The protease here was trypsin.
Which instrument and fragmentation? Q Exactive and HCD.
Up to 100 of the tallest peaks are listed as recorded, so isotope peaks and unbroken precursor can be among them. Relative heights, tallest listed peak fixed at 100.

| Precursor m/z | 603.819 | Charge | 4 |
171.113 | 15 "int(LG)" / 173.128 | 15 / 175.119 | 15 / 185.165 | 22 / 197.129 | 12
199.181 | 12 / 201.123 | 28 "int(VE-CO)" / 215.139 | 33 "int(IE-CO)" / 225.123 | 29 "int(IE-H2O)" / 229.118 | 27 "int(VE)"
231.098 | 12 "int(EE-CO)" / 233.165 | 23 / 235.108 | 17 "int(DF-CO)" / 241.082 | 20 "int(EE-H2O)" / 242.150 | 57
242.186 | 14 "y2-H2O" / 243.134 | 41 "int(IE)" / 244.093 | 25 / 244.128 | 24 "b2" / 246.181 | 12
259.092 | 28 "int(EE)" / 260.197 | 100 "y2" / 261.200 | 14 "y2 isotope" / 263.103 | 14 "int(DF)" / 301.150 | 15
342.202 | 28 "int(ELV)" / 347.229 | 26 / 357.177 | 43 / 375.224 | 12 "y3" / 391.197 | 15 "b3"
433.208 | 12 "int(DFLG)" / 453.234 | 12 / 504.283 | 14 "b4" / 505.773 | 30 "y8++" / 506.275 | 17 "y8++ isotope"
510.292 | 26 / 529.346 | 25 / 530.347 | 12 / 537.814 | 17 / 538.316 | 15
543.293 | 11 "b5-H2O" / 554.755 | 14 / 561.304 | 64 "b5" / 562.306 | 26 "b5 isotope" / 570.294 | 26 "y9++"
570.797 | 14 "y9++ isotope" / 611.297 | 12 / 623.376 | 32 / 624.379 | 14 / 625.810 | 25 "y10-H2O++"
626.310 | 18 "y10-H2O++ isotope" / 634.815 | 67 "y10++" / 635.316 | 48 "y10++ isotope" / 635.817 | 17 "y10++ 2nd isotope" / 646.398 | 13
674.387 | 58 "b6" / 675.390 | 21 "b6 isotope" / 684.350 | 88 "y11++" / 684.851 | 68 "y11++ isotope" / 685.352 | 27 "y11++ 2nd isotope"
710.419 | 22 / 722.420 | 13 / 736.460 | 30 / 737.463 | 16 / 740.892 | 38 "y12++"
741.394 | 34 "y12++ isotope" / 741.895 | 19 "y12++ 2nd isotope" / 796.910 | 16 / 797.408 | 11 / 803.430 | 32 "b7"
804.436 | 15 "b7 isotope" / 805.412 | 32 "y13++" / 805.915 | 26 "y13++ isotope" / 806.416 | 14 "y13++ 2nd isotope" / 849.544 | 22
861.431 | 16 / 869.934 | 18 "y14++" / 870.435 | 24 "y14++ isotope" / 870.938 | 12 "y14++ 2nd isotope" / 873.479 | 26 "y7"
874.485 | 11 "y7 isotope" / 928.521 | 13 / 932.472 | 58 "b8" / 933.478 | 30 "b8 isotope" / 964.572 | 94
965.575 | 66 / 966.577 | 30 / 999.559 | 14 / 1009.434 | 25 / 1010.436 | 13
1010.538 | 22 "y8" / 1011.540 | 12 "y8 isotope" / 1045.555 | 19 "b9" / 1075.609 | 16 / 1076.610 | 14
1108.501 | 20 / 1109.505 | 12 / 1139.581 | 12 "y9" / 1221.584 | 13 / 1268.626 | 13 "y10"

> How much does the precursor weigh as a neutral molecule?
The m/z less the proton mass (1.00728), all multiplied by 4, is 2411.247 Da.

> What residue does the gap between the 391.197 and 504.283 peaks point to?
gap=113.086; residue=leucine or isoleucine (L/I); residue mass=113.084

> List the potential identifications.
KDFLGIEELVEEHNIRDDLK (99%)

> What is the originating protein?
ATP phosphoribosyltransferase regulatory subunit (hisZ, A3DJE9, Acetivibrio thermocellus), residues 192 to 211.

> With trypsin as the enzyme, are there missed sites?
2 altogether: after K1 and R16.